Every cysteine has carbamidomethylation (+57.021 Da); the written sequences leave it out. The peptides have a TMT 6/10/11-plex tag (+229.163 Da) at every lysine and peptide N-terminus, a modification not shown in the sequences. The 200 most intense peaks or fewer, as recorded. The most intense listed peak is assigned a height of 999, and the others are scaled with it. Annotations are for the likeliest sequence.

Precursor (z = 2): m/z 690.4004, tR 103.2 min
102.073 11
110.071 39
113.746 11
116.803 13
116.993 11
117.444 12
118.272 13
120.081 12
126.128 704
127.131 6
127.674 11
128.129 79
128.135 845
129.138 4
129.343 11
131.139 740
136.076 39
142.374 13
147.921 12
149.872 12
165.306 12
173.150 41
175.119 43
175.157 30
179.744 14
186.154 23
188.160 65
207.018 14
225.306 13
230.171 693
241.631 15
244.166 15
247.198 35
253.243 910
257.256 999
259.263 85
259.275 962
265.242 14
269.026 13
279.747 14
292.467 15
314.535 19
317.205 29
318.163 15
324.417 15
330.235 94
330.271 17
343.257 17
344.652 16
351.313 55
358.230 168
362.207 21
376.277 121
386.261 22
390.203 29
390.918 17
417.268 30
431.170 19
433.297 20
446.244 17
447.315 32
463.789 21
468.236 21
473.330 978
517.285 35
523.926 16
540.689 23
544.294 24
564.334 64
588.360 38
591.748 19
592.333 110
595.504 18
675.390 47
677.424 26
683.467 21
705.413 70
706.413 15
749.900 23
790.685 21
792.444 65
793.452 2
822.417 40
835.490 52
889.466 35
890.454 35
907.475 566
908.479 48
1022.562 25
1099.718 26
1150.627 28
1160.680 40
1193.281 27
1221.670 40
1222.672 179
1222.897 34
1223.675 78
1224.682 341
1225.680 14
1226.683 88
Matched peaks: 473.330 y2, 128.135 reporter, 131.139 reporter, 126.128 reporter, 230.171 tag ion, 907.475 b6, 358.230 b1, 376.277 y1, 592.333 b3, 330.235 a1, 128.129 reporter, 705.413 b4, 792.444 b5, 564.334 a3, 908.479 b6 13C, 675.390 y4, 588.360 y3, 890.454 b6-NH3, 889.466 b6-H2O, 417.268 a2, 677.424 a4, 1022.562 y7, 706.413 b4 13C, 120.081 immonium F, 127.131 reporter, 129.138 reporter, 793.452 b5 13C
Sequence: QSFLSDPK, probability 95%
PTMs: only the fixed ones; Molecular formula: C57[13C]8H104N12[15N]2O18; Calculated monoisotopic mass: 1378.7862 Da; Error: +0.0 ppm; Matched intensity: 52%; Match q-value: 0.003; Residues the ladder does not order: S2-F3

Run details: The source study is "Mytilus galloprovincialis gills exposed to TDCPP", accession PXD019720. The sample comes from Mytilus galloprovincialis. Protein cleavage by trypsin. Instrument used: LTQ Orbitrap Elite.